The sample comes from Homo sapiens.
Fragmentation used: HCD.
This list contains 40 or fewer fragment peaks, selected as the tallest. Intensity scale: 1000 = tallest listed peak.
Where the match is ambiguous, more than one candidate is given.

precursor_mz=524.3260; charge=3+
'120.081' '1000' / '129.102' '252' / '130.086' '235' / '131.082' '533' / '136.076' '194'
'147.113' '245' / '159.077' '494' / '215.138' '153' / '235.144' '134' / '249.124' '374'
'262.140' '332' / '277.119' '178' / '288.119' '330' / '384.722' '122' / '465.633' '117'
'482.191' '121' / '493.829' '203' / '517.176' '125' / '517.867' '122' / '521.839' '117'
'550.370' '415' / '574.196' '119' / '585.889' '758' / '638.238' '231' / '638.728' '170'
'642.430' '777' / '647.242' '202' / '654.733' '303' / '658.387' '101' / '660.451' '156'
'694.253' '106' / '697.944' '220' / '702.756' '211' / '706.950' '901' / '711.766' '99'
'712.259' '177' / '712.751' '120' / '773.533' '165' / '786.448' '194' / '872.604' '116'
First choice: SAELALNVITKKRK (0.99)
Modifications: none | Precursor error: -0.3 ppm | Explained intensity: 55% | Backbone bonds with an ion: 9 of 13 | Protein match: Cyclin-H (CCNH, P51946) | Measured neutral mass: 1569.956 Da
Identified fragments: 706.950: y12 2+; 642.430: y11 2+; 585.889: y10 2+; 131.082: a2; 159.077: b2; 550.370: y9 2+; 288.119: b3; 129.102: y1-H2O; 147.113: y1; 130.086: y1-NH3; 697.944: y12-H2O 2+; 493.829: y8 2+; 773.533: y6; 660.451: y5; 215.138: int(IT); 872.604: y7